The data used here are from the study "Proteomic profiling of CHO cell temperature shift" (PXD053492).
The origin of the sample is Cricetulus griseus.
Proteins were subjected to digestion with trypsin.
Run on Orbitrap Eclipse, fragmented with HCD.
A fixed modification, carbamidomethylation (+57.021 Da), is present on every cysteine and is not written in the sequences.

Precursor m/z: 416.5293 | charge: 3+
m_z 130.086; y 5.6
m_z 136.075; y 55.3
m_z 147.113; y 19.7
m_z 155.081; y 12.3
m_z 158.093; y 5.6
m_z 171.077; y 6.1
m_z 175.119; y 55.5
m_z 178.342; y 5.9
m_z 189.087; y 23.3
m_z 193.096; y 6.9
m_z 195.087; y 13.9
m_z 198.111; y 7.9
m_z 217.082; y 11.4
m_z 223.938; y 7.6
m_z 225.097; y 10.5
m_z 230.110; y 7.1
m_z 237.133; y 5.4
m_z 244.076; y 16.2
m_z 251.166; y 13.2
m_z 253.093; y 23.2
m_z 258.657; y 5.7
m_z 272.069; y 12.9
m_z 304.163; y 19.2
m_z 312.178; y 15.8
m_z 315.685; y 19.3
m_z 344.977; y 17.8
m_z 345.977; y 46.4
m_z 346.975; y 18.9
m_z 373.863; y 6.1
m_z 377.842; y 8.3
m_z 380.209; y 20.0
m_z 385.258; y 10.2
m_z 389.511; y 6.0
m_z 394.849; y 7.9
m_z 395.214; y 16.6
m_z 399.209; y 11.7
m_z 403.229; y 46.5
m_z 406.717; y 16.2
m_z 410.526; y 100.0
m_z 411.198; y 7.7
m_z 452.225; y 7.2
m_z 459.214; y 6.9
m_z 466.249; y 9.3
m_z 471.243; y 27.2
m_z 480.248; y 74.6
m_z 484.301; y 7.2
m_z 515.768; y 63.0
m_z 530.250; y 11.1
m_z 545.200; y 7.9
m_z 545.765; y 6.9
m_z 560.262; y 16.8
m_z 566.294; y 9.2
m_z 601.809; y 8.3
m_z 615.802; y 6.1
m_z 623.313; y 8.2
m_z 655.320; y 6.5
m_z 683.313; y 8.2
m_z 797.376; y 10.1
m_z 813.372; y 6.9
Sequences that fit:
- QCEAEEAVRR (0.99)
Modifications: only the fixed ones; Calculated mass: 1246.5724 Da; Precursor error: -5.1 ppm; Cleavages seen: 6 of 9; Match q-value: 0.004; Neutral mass: 1246.566 Da; Stretches of unproven order: E3-A4, A7-R9
Ions assigned:
* 175.119 = y1
* 251.166 = y4^2+
* 315.685 = y5^2+
* 380.209 = y6^2+
* 480.248 = y8^2+
* 560.262 = y9^2+
* 158.093 = y1-17
* 484.301 = y4-17
* 406.717 = y7-18^2+
* 471.243 = y8-18^2+
* 272.069 = b2-17
* 410.526 = precursor-18^3+
Apparently also in the isolation window: GTGHVSSGYVER, charge 3, m/z 416.87; its peaks: y2 304.163, y3 403.229, b5 452.225, y4 566.294, y5 623.313, b8 683.313, y7 797.376